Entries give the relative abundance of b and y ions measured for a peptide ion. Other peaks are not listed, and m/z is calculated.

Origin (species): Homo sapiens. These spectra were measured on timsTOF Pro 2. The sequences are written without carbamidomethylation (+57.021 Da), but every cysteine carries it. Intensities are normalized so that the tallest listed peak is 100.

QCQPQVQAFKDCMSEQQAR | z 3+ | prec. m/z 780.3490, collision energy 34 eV
289.096 40 b2
417.155 27 b3
502.273 4 y4
514.208 11 b4
626.774 56 y10^2
631.316 25 y5
665.814 32 b11^2
700.308 38 y11^2
718.348 51 y6
735.827 31 y12^2
741.335 22 b6
799.856 100 y13^2
849.388 33 y7
849.390 68 y14^2
869.393 25 b7
940.431 25 b8
961.946 55 y16^2
1009.419 8 y8
1025.975 64 y17^2
1105.991 26 y18^2
1124.446 16 y9

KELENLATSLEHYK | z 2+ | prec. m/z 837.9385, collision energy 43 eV
500.271 68 b4
576.278 46 y4
614.314 51 b5
727.398 39 b6
776.394 61 y6
798.436 100 b7
899.483 47 b8
948.479 27 y8

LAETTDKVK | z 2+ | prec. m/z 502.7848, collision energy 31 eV
415.219 47 b4
590.351 18 y5
691.398 80 y6
820.441 100 y7
891.478 57 y8